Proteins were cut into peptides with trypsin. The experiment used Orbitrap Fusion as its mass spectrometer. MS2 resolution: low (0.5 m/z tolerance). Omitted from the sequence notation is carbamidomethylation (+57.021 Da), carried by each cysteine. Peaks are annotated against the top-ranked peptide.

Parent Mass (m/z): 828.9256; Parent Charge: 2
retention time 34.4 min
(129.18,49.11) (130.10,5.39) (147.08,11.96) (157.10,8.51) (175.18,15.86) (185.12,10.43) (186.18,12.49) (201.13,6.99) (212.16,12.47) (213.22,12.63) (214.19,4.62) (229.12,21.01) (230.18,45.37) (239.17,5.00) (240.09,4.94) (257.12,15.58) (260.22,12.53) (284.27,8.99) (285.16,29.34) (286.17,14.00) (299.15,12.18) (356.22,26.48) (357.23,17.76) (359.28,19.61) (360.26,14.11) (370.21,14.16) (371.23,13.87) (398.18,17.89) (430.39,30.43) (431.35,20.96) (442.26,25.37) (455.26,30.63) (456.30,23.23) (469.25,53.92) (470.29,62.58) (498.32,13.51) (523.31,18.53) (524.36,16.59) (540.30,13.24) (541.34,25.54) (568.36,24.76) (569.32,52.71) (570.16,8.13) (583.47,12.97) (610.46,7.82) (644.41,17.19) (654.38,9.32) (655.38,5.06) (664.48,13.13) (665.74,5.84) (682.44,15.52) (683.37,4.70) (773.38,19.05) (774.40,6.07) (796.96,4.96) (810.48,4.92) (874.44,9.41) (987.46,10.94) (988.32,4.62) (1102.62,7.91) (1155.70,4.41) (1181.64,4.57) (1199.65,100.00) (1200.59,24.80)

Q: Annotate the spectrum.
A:
y1-18: 157.10
y1: 175.18
a2: 201.13
b2: 229.12
a4: 430.39
y12^2: 664.48
y7: 773.38
y7 isotope: 774.40
y8: 874.44
y9: 987.46
y9 isotope: 988.32
y10: 1102.62
y11: 1199.65
y11 isotope: 1200.59

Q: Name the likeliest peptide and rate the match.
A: VETKPDLTPVTDADR - 0.99

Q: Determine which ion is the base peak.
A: The ion y11 accounts for m/z 1199.65: the last 11 residues (PDLTPVTDADR), charge 1+.

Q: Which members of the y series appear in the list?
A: y1, y7, y8, y9, y10, y11 and y12.

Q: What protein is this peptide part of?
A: Histidinol-phosphatase (MSMEG_2083, A0QU56), residues 33 to 47.